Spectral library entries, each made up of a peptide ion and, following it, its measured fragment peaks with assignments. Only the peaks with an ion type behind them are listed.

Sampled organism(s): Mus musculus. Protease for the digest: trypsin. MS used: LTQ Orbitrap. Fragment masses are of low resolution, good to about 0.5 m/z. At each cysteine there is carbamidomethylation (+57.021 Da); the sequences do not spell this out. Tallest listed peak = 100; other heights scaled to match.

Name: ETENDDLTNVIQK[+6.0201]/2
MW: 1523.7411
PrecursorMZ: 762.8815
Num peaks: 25
281.31 24 y2
394.30 53 y3
456.24 7 b4-H2O
493.29 24 y4
571.15 19 b5-H2O
590.29 8 y5-NH3
607.23 54 y5
647.85 22 y11++
686.13 25 b6-H2O
708.33 69 y6
799.21 48 b7-H2O
821.41 20 y7
900.13 16 b8-H2O
901.02 10 b8-H2O isotope
918.18 7 b8
936.51 14 y8
1113.38 100 b10-H2O
1131.30 28 b10
1132.38 6 b10 isotope
1165.51 34 y10
1226.34 58 b11-H2O
1227.28 20 b11-H2O isotope
1294.56 8 y11
1354.48 6 b12-H2O
1372.43 17 b12
P(correct): 99%